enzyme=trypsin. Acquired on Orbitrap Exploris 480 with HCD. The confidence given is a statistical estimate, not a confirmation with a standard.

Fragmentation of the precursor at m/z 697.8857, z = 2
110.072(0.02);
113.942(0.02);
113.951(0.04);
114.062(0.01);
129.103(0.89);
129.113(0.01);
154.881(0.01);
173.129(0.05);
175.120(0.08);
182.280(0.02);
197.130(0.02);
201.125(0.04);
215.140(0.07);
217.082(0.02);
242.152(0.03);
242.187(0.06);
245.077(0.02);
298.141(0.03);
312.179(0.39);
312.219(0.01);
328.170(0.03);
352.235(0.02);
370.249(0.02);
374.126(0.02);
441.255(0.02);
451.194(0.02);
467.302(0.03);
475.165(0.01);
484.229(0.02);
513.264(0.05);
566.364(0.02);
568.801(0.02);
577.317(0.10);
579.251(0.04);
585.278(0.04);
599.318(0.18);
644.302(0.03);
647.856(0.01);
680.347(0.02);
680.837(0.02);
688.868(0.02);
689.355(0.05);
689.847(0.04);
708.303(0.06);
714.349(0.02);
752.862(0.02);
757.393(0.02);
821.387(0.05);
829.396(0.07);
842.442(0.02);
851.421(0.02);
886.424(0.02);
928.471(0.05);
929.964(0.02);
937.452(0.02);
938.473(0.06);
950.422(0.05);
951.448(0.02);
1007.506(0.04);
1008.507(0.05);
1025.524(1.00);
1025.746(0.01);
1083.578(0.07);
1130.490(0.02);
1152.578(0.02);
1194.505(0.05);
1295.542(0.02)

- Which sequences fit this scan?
  AGIKPVMITGDHR
Estimated confidence: 0.99

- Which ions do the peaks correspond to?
  imm(H) = 110.07; imm(R) = 129.11; y1 = 175.12; internal PV = 197.13; internal IT = 215.14; b3 = 242.15; internal IK = 242.19; y2 = 312.18; internal PVM = 328.17; b4-18 = 352.24; b4 = 370.25; internal PVMI = 441.26; b5 = 467.30; y4 = 484.23; y9(2+) = 513.26; b6 = 566.36; y10-17(2+) = 568.80; y10(2+) = 577.32; y5 = 585.28; y6-18 = 680.35; parent-18(2+) = 688.87; y7 = 829.40; y8 = 928.47; y9-18 = 1007.51; y9-17 = 1008.51; y9 = 1025.52; b11 = 1083.58
Probably co-isolated: VTDEELEQM[Oxidation]ER/2 at m/z 697.81, with b2 = 201.13; y5 = 708.30; y6 = 821.39; y9 = 1194.51; y10 = 1295.54